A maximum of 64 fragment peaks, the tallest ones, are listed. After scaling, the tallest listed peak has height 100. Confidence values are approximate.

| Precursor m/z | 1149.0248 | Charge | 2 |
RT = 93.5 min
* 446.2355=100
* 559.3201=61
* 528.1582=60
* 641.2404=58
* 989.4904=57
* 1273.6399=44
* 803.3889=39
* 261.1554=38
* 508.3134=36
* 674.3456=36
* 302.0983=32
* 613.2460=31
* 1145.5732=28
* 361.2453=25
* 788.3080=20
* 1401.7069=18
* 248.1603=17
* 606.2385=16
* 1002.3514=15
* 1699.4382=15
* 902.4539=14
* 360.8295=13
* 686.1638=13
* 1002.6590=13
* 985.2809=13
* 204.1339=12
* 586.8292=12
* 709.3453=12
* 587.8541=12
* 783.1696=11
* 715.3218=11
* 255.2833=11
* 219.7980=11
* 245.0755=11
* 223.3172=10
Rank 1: AGYGSGMGGGTGAGAGVSVEDIGQGGK [0.90]
Modified residues: none; Chemical formula: C93H149N29O37S; Monoisotopic mass: 2296.0390 Da; Cleavages seen: 11 of 26; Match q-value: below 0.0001; Protein: Peptidoglycan-associated lipoprotein (pal, Q8KEP8); Protein positions: 33-59; Observed mass: 2296.035 Da
Fragment assignments: 204.1339 [y2], 261.1554 [y3], 446.2355 [y5], 559.3201 [y6], 674.3456 [y7], 803.3889 [y8], 902.4539 [y9], 989.4904 [y10], 1145.5732 [y12], 1273.6399 [y14], 1401.7069 [y16], 606.2385 [b7-H2O], 245.0755 [int ED]

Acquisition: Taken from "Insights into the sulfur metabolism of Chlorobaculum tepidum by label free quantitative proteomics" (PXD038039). Material from Chlorobaculum tepidum TLS was analysed. Sample conditions: material: whole cell lysate; time: 20 hours post incubation. The digestion used trypsin. Which fragmentation method? HCD.